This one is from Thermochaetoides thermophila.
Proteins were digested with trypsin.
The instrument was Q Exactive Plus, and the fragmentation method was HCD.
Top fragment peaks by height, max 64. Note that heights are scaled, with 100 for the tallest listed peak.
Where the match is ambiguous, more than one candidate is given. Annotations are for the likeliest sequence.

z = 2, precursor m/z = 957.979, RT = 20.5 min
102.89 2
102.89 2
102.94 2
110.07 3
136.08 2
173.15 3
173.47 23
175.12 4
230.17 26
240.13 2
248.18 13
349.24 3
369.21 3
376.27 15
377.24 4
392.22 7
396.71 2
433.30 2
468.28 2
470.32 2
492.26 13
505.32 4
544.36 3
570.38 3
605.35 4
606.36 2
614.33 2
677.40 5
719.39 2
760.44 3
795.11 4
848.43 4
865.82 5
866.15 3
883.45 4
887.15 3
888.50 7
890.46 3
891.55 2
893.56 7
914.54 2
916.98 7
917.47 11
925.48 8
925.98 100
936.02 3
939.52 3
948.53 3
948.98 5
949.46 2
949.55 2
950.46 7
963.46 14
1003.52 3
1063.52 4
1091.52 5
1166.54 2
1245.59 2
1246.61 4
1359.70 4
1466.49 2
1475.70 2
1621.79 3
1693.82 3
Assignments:
- y1 +K(+229.16), 376.27
- y2 +E, 505.32
- y3 +T, 606.36
- y4 +A, 677.40
- b1 +(+229.16)-F, 377.24
- b2 +D, 492.26
- b3 +L, 605.35
- b4 +N, 719.39
- b5 +E, 848.43
- b6 +D, 963.46
- b7 +Q, 1091.52
- y5-CH4SO, 760.44
- y6-CH4SO, 888.50
- y7-CH4SO, 1003.52
- y9-CH4SO, 1246.61
- y10-CH4SO, 1359.70
- b9-CH4SO, 1245.59
- a1, 349.24
- a7, 1063.52
- p-CH4SO++, 925.98
- p-H2O++, 948.98
- p-NH3++, 949.46
- whole tag, 230.17
Peptide candidates:
  (+229.16)-FDLNEDQM(+15.99)ATEK(+229.16): very high, 99%
Chemical formula: C76[13C]8H133N17[15N]2O29S; Calculated mass: 1913.9446 Da; Matched intensity: 57%; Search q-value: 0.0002; Protein match: Transaldolase (CTHT_0013420, G0S1F6); Measured neutral mass: 1913.943 Da